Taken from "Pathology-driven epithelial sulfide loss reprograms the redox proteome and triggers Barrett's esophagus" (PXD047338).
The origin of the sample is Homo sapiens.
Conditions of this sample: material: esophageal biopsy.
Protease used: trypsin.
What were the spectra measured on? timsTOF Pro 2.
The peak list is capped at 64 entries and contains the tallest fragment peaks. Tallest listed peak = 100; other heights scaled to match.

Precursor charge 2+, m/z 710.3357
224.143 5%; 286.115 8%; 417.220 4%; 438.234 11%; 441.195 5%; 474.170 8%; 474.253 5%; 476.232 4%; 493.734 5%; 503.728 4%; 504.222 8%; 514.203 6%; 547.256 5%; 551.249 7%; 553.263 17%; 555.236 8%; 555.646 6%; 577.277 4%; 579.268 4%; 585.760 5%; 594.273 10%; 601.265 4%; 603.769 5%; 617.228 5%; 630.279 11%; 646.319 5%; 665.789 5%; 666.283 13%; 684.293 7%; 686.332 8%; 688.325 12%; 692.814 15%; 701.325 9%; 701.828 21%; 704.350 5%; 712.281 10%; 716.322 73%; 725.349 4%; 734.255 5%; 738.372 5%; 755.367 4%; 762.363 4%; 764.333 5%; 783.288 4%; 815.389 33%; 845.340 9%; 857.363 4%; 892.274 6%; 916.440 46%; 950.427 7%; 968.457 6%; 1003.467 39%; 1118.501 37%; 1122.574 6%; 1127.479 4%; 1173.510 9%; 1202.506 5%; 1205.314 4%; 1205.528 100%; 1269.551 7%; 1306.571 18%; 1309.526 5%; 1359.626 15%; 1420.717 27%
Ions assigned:
y4	438.234
y5 +D	553.263
y6 +Y	716.322
y7 +V	815.389
y8 +T	916.440
y9 +S	1003.467
y10 +D	1118.501
y11 +S	1205.528
y12 +T	1306.571
b5	504.222
b7 +TV	704.350
y9-NH3^2+	493.734
y11-H2O^2+	594.273
b7-H2O	686.332
b10-H2O	1127.479
a5	476.232
parent-H2O^2+	701.325
parent-NH3^2+	701.828
Assignment: LTSDSTVYDYAGK
How sure: near certain
Mods: none; Elemental formula: C62H94N14O24; Mass error: +0.2 ppm; Bonds covered: 9 of 12; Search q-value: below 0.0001; Source protein: Cytochrome c oxidase subunit 7A2-like, mitochondrial (COX7A2L, O14548); Measured neutral mass: 1418.657 Da